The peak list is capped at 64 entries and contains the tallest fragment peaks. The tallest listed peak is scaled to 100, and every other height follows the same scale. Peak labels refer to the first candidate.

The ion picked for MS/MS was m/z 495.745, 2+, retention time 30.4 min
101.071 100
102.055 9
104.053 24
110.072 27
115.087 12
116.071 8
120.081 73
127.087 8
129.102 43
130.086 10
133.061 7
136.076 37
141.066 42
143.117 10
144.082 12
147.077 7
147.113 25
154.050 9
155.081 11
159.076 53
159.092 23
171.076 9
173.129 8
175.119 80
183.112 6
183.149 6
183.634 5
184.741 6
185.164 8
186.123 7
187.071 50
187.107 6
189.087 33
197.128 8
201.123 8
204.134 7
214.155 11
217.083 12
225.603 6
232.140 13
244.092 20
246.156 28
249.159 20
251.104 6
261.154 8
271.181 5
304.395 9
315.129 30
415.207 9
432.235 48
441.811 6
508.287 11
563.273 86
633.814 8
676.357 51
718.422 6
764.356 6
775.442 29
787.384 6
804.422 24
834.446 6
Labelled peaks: 175.119 = y1+ +R, 246.156 = y2+ +A, 432.235 = y3+ +W, 563.273 = y4+ +M, 676.357 = y5+ +L, 804.422 = y6+ +Q, 187.071 = b2+ +AD, 315.129 = b3+ +Q, 415.207 = y3-NH3+, 787.384 = y6-NH3+, 159.076 = a2+, 244.092 = internal-DQ, 101.071 = imm Q, 104.053 = imm M, 159.092 = imm W
Match: ADQLMWAR
Probability: 99%
Could also be: none found
Calculated mass: 989.4753 Da; Intensity explained: 50%; Bond coverage: 6 of 7; Protein: glycine--tRNA ligase (PCOR1329_LOCUS76937, A0ABN9XI67); Protein positions: 111-118; Observed mass: 989.475 Da

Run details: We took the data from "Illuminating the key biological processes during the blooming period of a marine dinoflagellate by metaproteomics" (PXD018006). Sample from Prorocentrum donghaiense. Conditions of this sample: material: cells (field phytoplankton); setting: coastal sea, dinoflagellate bloom area; extract: tryptic peptides, high-pH reversed-phase fraction. The peptides result from digestion with trypsin. How were the spectra acquired? On Q Exactive HF, using HCD.